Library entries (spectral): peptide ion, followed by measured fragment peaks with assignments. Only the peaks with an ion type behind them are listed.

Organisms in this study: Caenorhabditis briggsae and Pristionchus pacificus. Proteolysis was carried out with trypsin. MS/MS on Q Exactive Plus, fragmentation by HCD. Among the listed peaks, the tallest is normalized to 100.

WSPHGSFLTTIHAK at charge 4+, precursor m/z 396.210
ion 159.092: 100 (immonium W)
ion 355.209: 60 (y3)
ion 670.388: 56 (y6)
ion 569.340: 53 (y5)
ion 120.081: 48 (immonium F)
ion 110.072: 47 (immonium H)
ion 468.293: 34 (y4)
ion 209.104: 29 (int(HA))
ion 391.953: 20 (precursor-NH3^4)
ion 218.150: 19 (y2)
ion 335.698: 14 (y6^2)
ion 129.103: 14 (y1-H2O)
ion 178.108: 14 (y3^2)
ion 147.113: 14 (y1)
ion 392.204: 14 (precursor-NH3^4 isotope)
ion 251.151: 13 (int(IH))
ion 130.086: 13 (y1-NH3)
ion 285.174: 13 (y5^2)
ion 352.198: 11 (int(TIH))
ion 234.651: 10 (y4^2)
ion 185.093: 8 (int(SP))
ion 274.120: 8 (b2)
ion 526.242: 8 (int(PHGSF))
ion 337.199: 8 (y3-H2O)
ion 423.235: 7 (int(TIHA))
ion 453.246: 6 (int(TTIH))
ion 783.474: 6 (y7)
Conf.: 0.99

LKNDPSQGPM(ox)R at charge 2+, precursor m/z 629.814
ion 788.372: 100 (y7)
ion 597.816: 94 (precursor-CH4SO^2)
ion 1017.443: 70 (y9)
ion 471.257: 62 (b4)
ion 242.186: 57 (b2)
ion 573.273: 40 (y10^2)
ion 724.373: 36 (y7-CH4SO)
ion 953.444: 31 (y9-CH4SO)
ion 621.304: 21 (precursor-NH3^2)
ion 903.398: 18 (y8)
ion 476.229: 16 (y4)
ion 356.229: 15 (b3)
ion 620.809: 12 (precursor-H2O^2)
ion 541.275: 11 (y10-CH4SO^2)
ion 175.119: 8 (y1)
ion 358.173: 8 (int(KND))
ion 394.689: 7 (y7^2)
ion 225.160: 5 (b2-NH3)
ion 839.400: 5 (y8-CH4SO)
ion 691.319: 5 (y6)
ion 454.231: 5 (b4-NH3)
ion 419.208: 5 (y3)
ion 783.402: 4 (b7)
ion 604.292: 3 (y5)
ion 1084.514: 3 (b10)
ion 230.078: 3 (int(ND))
ion 627.324: 3 (y6-CH4SO)
ion 1001.415: 2 (y9-NH3 isotope)
ion 412.231: 2 (y4-CH4SO)
ion 453.246: 2 (b4-H2O)
ion 1000.410: 2 (y9-NH3)
ion 564.263: 2 (y10-H2O^2)
ion 766.375: 2 (b7-NH3)
ion 771.341: 2 (y7-NH3)
Conf.: 0.99

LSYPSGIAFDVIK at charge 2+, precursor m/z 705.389
ion 136.076: 100 (immonium Y)
ion 523.798: 48 (y10^2)
ion 1046.589: 45 (y10)
ion 605.330: 20 (y11^2)
ion 201.124: 15 (b2)
ion 949.536: 15 (y9)
ion 346.177: 14 (b3-H2O)
ion 120.081: 12 (immonium F)
ion 147.113: 10 (y1)
ion 862.508: 10 (y8)
ion 692.397: 10 (y6)
ion 173.129: 7 (a2)
ion 185.092: 7 (int(PS))
ion 355.198: 6 (int(PSGI))
ion 129.102: 6 (y1-H2O)
ion 233.129: 4 (int(YP-CO))
ion 130.086: 3 (y1-NH3)
ion 359.264: 3 (y3)
ion 260.196: 3 (y2)
ion 183.113: 3 (b2-H2O)
ion 621.363: 3 (y5)
ion 157.097: 3 (int(PS-CO))
ion 261.124: 3 (int(YP))
Conf.: 0.99

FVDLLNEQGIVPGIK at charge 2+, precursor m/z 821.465
ion 414.271: 100 (y4)
ion 362.171: 41 (b3)
ion 1054.588: 39 (y10)
ion 120.081: 28 (immonium F)
ion 219.149: 26 (a2)
ion 1167.679: 20 (y11)
ion 513.341: 17 (y5)
ion 475.256: 16 (b4)
ion 683.445: 14 (y7)
ion 247.144: 13 (b2)
ion 940.547: 12 (y9)
ion 1395.774: 12 (y13)
ion 811.504: 11 (y8)
ion 201.123: 10 (int(DL-CO))
ion 447.260: 9 (a4)
ion 147.113: 8 (y1)
ion 229.119: 8 (int(DL))
ion 342.203: 7 (int(DLL))
ion 588.338: 6 (b5)
ion 268.165: 5 (int(PGI))
ion 317.218: 5 (y3)
ion 129.102: 5 (y1-H2O)
ion 1280.757: 4 (y12)
ion 1037.560: 4 (y10-NH3)
ion 794.472: 4 (y8-NH3)
ion 328.187: 4 (int(VDL))
ion 831.425: 4 (b7)
ion 702.382: 4 (b6)
ion 227.175: 3 (int(LL))
ion 1129.585: 3 (b10)
ion 814.406: 3 (b7-NH3)
ion 560.344: 3 (a5)
ion 171.113: 3 (int(GI))
ion 130.086: 3 (y1-NH3)
ion 155.081: 3 (int(PG))
ion 260.196: 3 (y2)
ion 199.180: 2 (int(LL-CO))
ion 685.352: 2 (b6-NH3)
ion 143.118: 2 (int(GI-CO))
ion 959.486: 2 (b8)
ion 626.424: 2 (y6)
Conf.: 0.99

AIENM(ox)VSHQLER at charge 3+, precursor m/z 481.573
ion 157.134: 100 (a2)
ion 629.796: 44 (y10^2)
ion 185.129: 25 (b2)
ion 620.790: 25 (y10-H2O^2)
ion 597.797: 18 (y10-CH4SO^2)
ion 769.396: 18 (y6)
ion 565.273: 15 (y9^2)
ion 175.119: 12 (y1)
ion 868.465: 9 (y7)
ion 545.306: 8 (y4)
ion 682.364: 8 (y5)
ion 508.255: 8 (y8^2)
ion 110.072: 7 (immonium H)
ion 373.119: 7 (int(ENM(ox)-H2O))
ion 533.278: 6 (y9-CH4SO^2)
ion 417.245: 5 (y3)
ion 215.140: 5 (int(IE-CO))
ion 102.056: 5 (immonium E)
ion 385.201: 5 (y6^2)
ion 556.761: 4 (y9-NH3^2)
ion 391.128: 4 (int(ENM(ox)))
ion 244.094: 4 (int(EN))
ion 476.257: 3 (y8-CH4SO^2)
ion 457.896: 3 (y11^3)
ion 304.161: 3 (y2)
ion 226.082: 3 (int(EN-H2O))
ion 243.135: 3 (int(IE))
ion 101.072: 3 (immonium Q)
ion 262.085: 3 (int(NM(ox)))
ion 341.686: 2 (y5^2)
Conf.: 0.99